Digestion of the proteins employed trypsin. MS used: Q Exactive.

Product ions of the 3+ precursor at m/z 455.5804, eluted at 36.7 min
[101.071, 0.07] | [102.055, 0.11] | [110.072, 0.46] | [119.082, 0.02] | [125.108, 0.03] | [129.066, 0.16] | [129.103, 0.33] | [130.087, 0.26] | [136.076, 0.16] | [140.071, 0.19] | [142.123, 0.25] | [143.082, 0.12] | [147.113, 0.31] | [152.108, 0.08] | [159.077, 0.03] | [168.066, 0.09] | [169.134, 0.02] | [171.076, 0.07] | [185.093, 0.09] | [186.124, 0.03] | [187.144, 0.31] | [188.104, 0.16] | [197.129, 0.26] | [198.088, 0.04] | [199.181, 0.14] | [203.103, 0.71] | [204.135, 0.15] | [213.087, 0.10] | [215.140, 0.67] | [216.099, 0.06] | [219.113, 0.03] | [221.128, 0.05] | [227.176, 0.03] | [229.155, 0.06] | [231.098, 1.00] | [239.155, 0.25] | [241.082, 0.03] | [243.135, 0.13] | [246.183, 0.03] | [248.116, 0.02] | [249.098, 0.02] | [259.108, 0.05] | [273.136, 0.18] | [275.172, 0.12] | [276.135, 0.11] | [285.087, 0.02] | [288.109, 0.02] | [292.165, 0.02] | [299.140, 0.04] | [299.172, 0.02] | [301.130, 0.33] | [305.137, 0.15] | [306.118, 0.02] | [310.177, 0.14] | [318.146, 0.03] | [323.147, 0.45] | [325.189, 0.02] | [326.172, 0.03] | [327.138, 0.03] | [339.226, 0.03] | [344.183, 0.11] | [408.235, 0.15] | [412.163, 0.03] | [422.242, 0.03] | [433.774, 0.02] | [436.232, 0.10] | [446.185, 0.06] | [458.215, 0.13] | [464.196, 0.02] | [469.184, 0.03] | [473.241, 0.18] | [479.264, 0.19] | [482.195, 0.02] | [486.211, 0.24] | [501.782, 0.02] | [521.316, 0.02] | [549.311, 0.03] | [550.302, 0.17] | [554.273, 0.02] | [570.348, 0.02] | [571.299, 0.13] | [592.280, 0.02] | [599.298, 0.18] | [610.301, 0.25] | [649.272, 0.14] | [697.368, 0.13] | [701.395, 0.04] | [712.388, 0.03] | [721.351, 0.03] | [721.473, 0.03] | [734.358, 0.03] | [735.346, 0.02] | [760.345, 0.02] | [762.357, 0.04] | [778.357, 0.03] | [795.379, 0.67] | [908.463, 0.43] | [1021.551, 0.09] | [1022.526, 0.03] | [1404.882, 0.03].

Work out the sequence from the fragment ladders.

The precursor, m/z 455.5804 with charge state 3+, has neutral mass 1363.719 Da.

y ladder from the C-terminus, baseline water + proton = 19.018:
y1 147.113: +128.095 = K
y2 310.177: +163.064 = Y
y3 473.241: +163.064 = Y
y4 610.301: +137.060 = H
y6 795.379: +185.078 = possibly A + N, or G + Q
y7 908.463: +113.084 = L/I
y8 1021.551: +113.088 = L/I
What remains between the final y ion and the whole peptide (MH+)? 343.18 = an unread stretch

For the b series, read from the N-terminus and start from a proton (1.007):
b2 215.140: +214.133 = possibly L/I + T
b3 344.183: +129.043 = E
b5 570.348: +226.165 = perhaps L/I + L/I

What the steps support is [gap 214.133]ELL[gap 185.078]HYYK; they leave the rest open. Mass does not tell L from I, so L stands for either.

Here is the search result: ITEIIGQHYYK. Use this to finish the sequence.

The gap of 214.133 is IT, calculated 214.132.
The gap of 185.078 is GQ, calculated 185.080.
Total: 1363.714 Da calculated, 1363.719 Da from the precursor.

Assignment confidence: near certain, 99%
Fragment ions:
| m/z | ion |
|---|---|
| 795.379 | y6 |
| 215.140 | b2 |
| 110.072 | imm H |
| 323.147 | internal-GQH |
| 908.463 | y7 |
| 129.103 | y1-H2O |
| 147.113 | y1 |
| 187.144 | a2 |
| 130.087 | y1-NH3 |
| 197.129 | b2-H2O |
| 610.301 | y4 |
| 486.211 | internal-GQHY |
| 473.241 | y3 |
| 136.076 | imm Y |
| 310.177 | y2 |
| 344.183 | b3 |
| 102.055 | imm E |
| 436.232 | internal-IGQH |
| 1021.551 | y8 |
| 101.071 | imm Q |
| 326.172 | b3-H2O |
| 778.357 | y6-NH3 |
| 570.348 | b5 |
| 299.172 | internal-IGQ |
| 292.165 | y2-H2O |
| 464.196 | internal-HYY |